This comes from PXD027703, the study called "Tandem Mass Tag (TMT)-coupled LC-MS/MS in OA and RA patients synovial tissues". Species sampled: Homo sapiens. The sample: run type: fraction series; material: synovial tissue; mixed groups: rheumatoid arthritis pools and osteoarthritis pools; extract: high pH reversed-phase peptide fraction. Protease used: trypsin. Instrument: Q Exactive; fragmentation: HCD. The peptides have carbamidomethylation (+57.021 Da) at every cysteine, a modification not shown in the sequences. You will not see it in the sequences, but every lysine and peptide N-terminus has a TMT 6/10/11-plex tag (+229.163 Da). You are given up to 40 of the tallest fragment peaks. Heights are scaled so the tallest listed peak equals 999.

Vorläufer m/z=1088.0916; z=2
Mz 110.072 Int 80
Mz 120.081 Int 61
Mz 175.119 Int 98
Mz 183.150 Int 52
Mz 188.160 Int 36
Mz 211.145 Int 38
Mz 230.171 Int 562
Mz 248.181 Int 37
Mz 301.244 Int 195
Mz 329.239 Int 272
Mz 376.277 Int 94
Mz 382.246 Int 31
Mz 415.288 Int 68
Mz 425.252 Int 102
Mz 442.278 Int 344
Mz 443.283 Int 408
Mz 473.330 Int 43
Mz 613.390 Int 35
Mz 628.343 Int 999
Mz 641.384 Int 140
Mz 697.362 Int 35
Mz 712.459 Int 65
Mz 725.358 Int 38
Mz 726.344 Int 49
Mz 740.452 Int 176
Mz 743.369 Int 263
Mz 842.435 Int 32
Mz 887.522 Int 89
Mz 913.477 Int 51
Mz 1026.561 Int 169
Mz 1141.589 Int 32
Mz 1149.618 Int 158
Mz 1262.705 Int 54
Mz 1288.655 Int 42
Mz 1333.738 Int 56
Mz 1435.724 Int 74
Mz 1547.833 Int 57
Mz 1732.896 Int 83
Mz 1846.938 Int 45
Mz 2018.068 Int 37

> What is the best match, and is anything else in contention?
VNPTVFFDIAVDGEPLGR
ID confidence: 0.99

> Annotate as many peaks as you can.
| m/z | ion |
|---|---|
| 175.119 | y1 +R |
| 442.278 | y4 +PLG |
| 628.343 | y6 +GE |
| 743.369 | y7 +D |
| 842.435 | y8 +V |
| 913.477 | y9 +A |
| 1026.561 | y10 +I |
| 1141.589 | y11 +D |
| 1288.655 | y12 +F |
| 1435.724 | y13 +F |
| 1732.896 | y16 +PTV |
| 1846.938 | y17 +N |
| 329.239 | b1 +V |
| 443.283 | b2 +N |
| 641.384 | b4 +PT |
| 740.452 | b5 +V |
| 887.522 | b6 +F |
| 1149.618 | b8 +FD |
| 1262.705 | b9 +I |
| 1333.738 | b10 +A |
| 1547.833 | b12 +VD |
| 425.252 | y4-NH3 |
| 725.358 | y7-H2O |
| 726.344 | y7-NH3 |
| 301.244 | a1 |
| 415.288 | a2 |
| 613.390 | a4 |
| 712.459 | a5 |
| 183.150 | internal-PL-CO |
| 211.145 | internal-PL |
| 120.081 | imm F |
| 230.171 | tag ion |